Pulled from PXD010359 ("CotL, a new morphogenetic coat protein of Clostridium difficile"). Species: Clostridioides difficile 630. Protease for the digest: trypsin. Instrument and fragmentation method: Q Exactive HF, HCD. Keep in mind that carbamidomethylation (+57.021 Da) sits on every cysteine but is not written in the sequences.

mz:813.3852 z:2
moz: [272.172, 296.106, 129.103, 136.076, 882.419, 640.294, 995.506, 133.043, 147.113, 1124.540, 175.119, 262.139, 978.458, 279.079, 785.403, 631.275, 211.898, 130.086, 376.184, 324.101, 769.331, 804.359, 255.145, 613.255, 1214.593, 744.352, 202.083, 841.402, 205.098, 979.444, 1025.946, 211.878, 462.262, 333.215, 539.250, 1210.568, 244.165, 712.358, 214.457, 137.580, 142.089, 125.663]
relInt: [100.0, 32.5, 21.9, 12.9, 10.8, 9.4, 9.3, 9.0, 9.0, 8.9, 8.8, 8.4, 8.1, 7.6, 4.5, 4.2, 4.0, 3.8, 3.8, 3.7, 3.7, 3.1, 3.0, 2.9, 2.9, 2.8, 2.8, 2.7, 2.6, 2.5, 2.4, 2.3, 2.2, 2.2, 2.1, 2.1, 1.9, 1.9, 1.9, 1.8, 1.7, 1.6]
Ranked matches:
- SNDGKEILETYNDK	0.99
Calculated monoisotopic mass: 1624.7580 Da; Mass error: -1.4 ppm; Intensity explained: 35%; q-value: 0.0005; Organism: Clostridioides difficile; Order taken from the database: S1-N2, D3-K5
Peaks accounted for: 129.103 [y1-H2O]; 136.076 [Y immonium]; 882.419 [y7]; 640.294 [y5]; 995.506 [y8]; 147.113 [y1]; 1124.540 [y9]; 262.139 [y2]; 631.275 [b6]; 130.086 [y1-NH3]; 376.184 [y3]; 769.331 [y6]; 613.255 [b6-H2O]; 744.352 [b7]; 202.083 [b2]; 539.250 [y4]